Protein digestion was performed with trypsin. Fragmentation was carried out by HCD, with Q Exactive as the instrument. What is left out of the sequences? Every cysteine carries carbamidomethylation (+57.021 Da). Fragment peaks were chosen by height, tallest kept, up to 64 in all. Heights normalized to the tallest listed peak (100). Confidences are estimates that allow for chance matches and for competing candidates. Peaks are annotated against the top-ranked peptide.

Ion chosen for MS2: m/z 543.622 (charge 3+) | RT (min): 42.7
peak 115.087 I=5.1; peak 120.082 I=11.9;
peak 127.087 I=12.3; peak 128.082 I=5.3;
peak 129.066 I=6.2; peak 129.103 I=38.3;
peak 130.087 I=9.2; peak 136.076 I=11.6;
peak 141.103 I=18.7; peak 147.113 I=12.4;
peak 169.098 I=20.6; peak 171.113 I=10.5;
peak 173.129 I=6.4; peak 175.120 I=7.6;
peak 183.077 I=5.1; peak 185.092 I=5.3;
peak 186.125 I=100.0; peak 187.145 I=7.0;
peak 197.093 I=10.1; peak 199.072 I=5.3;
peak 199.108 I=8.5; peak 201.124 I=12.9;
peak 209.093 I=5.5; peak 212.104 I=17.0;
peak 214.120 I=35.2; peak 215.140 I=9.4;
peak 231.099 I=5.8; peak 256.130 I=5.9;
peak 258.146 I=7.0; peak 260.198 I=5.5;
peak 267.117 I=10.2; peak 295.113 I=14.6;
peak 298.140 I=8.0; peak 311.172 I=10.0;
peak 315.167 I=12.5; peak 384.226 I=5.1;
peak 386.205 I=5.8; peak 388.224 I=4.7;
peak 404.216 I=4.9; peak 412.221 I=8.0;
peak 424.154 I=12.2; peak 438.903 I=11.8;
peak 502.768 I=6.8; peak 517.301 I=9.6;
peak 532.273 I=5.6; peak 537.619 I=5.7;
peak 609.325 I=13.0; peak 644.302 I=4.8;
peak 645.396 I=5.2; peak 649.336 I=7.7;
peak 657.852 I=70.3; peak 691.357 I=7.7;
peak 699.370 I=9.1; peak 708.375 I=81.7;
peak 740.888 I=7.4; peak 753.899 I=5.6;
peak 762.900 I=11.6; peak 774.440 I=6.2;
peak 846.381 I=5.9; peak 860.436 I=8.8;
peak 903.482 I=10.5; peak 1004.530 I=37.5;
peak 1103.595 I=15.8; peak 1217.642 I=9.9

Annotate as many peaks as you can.
147.113 y1
645.396 y5
774.440 y6
903.482 y7
1004.530 y8
502.768 y8^2+
1103.595 y9
1217.642 y10
609.325 y10^2+
657.852 y11^2+
438.903 y11^3+
708.375 y12^2+
214.120 b2
315.167 b3
412.221 b4
129.103 y1-H2O
130.087 y1-NH3
258.146 y2-H2O
649.336 y11-NH3^2+
699.370 y12-H2O^2+
197.093 b2-NH3
298.140 b3-NH3
186.125 a2
384.226 a4
537.619 parent-H2O^3+
171.113 int(TP-CO)
173.129 int(VT-CO)
199.108 int(TP)
201.124 int(VT)
212.104 int(PN)
231.099 int(TE)
311.172 int(PNV)

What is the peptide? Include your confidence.
NVTPNVTEEQLKEK [0.99]